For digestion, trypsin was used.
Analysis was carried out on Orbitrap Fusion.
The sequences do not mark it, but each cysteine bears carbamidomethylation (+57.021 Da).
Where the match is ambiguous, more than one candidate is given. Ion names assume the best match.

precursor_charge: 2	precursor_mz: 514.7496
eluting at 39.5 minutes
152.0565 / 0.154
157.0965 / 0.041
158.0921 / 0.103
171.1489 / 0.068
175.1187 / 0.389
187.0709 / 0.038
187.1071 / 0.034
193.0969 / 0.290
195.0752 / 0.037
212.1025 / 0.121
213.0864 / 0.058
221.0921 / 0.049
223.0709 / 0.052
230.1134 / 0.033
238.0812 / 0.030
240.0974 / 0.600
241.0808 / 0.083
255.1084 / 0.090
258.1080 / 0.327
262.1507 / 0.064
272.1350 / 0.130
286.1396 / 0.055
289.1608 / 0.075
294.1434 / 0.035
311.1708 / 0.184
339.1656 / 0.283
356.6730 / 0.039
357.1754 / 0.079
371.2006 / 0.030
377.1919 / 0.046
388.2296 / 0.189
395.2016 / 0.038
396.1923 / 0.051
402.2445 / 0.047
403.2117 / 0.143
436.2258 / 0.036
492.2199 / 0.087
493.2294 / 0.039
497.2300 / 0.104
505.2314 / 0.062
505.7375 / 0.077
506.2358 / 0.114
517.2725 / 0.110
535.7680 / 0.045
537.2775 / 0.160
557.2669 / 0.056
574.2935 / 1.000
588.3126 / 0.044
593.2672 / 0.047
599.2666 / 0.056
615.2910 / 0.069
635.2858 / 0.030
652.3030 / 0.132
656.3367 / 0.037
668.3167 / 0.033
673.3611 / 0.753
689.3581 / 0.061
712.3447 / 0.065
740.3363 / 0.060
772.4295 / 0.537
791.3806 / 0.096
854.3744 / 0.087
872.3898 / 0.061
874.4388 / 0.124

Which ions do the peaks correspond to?
  175.1187 y1
  193.0969 a2
  537.2775 y4
  652.3030 y5
  272.1350 y2-NH3
  506.2358 parent-NH3^2
  158.0921 y1-NH3
  791.3806 y6-NH3
  492.2199 b4
  854.3744 b7
  505.7375 parent-H2O^2
  289.1608 y2
  712.3447 a6
  740.3363 b6
  396.1923 y6-NH3^2
  221.0921 b2
  593.2672 b5
  377.1919 b3
  436.2258 y3

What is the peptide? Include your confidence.
1. GYRDTFNR (high)
Likely co-fragmented peptide: EQVVGEVNR, charge 2, m/z 515.27; its peaks: b2 258.1080, b3 357.1754, y3 388.2296, y4 517.2725, y5 574.2935, y6 673.3611, y7 772.4295